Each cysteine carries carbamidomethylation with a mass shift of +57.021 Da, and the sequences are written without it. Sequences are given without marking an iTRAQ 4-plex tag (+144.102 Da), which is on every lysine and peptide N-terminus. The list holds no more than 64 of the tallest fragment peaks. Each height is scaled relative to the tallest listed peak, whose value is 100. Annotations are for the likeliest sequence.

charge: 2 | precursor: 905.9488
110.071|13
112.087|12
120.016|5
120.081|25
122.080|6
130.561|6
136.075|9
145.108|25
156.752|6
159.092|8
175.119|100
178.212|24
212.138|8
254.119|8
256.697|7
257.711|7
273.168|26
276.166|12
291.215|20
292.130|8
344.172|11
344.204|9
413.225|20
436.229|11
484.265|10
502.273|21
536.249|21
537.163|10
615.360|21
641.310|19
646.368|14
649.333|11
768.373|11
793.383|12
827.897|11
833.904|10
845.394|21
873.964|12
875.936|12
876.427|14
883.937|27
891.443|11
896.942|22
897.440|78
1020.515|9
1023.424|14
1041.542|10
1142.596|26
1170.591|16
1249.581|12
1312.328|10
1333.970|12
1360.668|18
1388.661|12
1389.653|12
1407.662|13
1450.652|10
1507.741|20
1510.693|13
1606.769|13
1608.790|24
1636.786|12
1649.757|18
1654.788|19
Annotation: 112.087 imm(R-NH3), 120.081 imm(F), 136.075 imm(Y), 145.108 tag ion, 175.119 y1+, 273.168 b1+, 276.166 y2+, 292.130 int. YAG, 344.204 b2+, 413.225 b3-H2O+, 484.265 b4-H2O+, 502.273 b4+, 615.360 b5+, 641.310 y5+, 896.942 precursor-H2O++, 897.440 precursor-NH3++, 1142.596 a10+, 1170.591 b10+, 1360.668 a12+, 1388.661 b12+, 1389.653 b12+ isotope, 1450.652 y13-NH3+, 1608.790 a14+, 1636.786 b14+
Rank 1: QASALLYAGESMFTR with a sodium ion in place of a proton (+21.982 Da) (unlocalised) (confidence 0.90)
Protein's organism: Mus musculus | Measured neutral mass: 1809.883 Da

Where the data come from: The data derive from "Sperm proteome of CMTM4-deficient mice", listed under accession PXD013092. The sample under study is from Mus musculus. Sample conditions: material: sperm; itraq mix: Cmtm4 knockout and wild type. Proteins were cut into peptides with trypsin. The experiment used Q Exactive as its mass spectrometer.